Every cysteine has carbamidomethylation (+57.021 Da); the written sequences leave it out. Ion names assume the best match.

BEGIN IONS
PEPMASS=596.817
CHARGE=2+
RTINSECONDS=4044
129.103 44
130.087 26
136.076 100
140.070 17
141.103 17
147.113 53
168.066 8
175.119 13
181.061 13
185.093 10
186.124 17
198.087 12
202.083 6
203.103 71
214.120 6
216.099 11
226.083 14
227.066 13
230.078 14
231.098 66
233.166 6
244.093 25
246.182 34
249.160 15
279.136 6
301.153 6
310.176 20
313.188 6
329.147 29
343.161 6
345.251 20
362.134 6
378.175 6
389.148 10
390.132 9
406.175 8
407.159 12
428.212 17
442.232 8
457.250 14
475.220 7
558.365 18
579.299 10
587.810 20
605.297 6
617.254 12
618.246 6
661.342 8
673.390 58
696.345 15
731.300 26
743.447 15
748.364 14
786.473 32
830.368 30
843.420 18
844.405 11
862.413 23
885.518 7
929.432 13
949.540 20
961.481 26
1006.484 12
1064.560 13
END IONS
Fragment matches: 147.113 = y1 +K | 246.182 = y2 +V | 345.251 = y3 +V | 558.365 = y5 +NV | 673.390 = y6 +D | 786.473 = y7 +I | 949.540 = y8 +Y | 1064.560 = y9 +D | 244.093 = b2 +QD | 407.159 = b3 +Y | 129.103 = y1-H2O | 130.087 = y1-NH3 | 226.083 = b2-H2O | 227.066 = b2-NH3 | 389.148 = b3-H2O | 390.132 = b3-NH3 | 617.254 = b5-H2O | 618.246 = b5-NH3 | 731.300 = b6-H2O | 830.368 = b7-H2O | 929.432 = b8-H2O | 216.099 = a2 | 587.810 = p-H2O²⁺ | 186.124 = NV-CO internal | 202.083 = DN-CO internal | 214.120 = NV internal | 230.078 = DN internal | 313.188 = NVV internal | 329.147 = DNV internal | 343.161 = IDN internal | 428.212 = DNVV internal | 442.232 = IDNV internal | 136.076 = immonium Y
Top hit: QDYIDNVVVK, 99%
PTMs: none
Formula: C53H85N13O18
Backbone bonds with an ion: 8 of 9
Protein's organism: Bombyx mori
Order taken from the database: N6-V7

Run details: The sample is from Bombyx mori. The sample: material: whole animal; time: pupa, day 3 post-pupation; stage: pupa. The digesting enzyme was trypsin. Spectra from Orbitrap Exploris 480, fragmentation method HCD.